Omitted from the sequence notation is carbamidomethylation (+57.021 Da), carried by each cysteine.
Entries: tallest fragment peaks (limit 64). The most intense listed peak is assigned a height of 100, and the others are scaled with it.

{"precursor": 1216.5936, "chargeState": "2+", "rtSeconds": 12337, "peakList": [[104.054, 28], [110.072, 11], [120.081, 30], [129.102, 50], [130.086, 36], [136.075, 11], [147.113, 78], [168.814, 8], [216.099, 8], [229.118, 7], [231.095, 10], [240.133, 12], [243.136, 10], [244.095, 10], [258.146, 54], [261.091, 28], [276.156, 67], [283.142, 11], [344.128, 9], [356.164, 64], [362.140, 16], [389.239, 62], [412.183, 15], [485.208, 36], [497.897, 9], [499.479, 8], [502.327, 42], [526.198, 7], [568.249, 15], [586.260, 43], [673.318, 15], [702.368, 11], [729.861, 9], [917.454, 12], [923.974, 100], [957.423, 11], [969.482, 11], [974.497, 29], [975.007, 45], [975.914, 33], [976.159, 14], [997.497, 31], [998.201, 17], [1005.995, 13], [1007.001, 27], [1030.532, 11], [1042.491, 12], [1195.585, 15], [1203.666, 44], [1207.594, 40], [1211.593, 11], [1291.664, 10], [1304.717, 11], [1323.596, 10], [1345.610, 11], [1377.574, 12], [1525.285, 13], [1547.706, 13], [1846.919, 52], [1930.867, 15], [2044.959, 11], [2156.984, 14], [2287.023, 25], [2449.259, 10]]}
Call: (-17.03)-QLMETPANEMTPTRFAEIIEK (90%)
Modifications: cyclisation to pyroglutamate on the N-terminus | Intensity explained: 70% | Protein: Cytosol aminopeptidase (LAP3, P28838) | Position in protein: 201-221 | Species: Homo sapiens | Precursor neutral mass: 2431.173 Da | Order not fixed by the main ion series: Q1-M3, P6-M10, P12-E17
Fragment ions: y16^2+ = 923.97, y1 = 147.11, y2 = 276.16, b3 = 356.16, y3 = 389.24, y2-H2O = 258.15, y16 = 1846.92, y1-H2O = 129.10, y17^2+ isotope = 975.01, y10 = 1203.67, b5 = 586.26, y4 = 502.33, precursor-H2O^2+ = 1207.59, b4 = 485.21, y1-NH3 = 130.09, imm F = 120.08, y17^2+ = 974.50, imm M = 104.05, internal-ME = 261.09, internal-MET = 362.14, b17 = 1930.87, internal-PANE = 412.18, b5-H2O = 568.25, internal-PAN = 283.14, y11 = 1304.72, b17-NH3^2+ = 957.42, internal-NE = 244.10, internal-EI = 243.14, internal-MET-H2O = 344.13, internal-NE-CO = 216.10

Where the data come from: Sampled organism(s): Homo sapiens. Proteolytic enzyme: trypsin. Peptides were fragmented with HCD.